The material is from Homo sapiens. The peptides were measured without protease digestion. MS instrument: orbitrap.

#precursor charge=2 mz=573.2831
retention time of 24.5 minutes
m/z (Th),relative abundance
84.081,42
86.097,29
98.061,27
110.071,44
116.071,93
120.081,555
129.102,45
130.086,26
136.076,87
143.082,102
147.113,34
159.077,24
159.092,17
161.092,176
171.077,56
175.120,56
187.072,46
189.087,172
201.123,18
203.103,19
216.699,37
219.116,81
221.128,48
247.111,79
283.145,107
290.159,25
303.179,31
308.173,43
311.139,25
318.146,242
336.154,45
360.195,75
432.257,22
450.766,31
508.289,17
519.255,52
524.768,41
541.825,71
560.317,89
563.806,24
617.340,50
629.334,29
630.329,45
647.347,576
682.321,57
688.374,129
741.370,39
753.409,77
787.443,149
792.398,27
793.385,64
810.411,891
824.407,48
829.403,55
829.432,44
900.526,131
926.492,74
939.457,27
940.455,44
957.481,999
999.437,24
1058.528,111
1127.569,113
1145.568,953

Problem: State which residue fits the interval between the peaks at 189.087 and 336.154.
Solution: That is a gap of 147.067, so it matches phenylalanine (F) (residue mass 147.068).

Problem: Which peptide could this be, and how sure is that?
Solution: STFYSQREK (high)

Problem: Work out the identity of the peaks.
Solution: K-NH3 immonium at 84.081, F immonium at 120.081, y(1)-H2O at 129.102, y(1)-NH3 at 130.086, Y immonium at 136.076, y(1) at 147.113, a(2) at 161.092, b(2)-H2O at 171.077, b(2) at 189.087, FY-CO internal at 283.145, FY internal at 311.139, b(3)-H2O at 318.146, b(3) at 336.154, y(3) at 432.257, y(4) at 560.317, y(5)-H2O at 629.334, y(5) at 647.347, y(6)-H2O at 792.398, y(6)-NH3 at 793.385, y(6) at 810.411, y(7)-NH3 at 940.455, y(7) at 957.481, y(8) at 1058.528

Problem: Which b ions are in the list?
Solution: b2 and b3.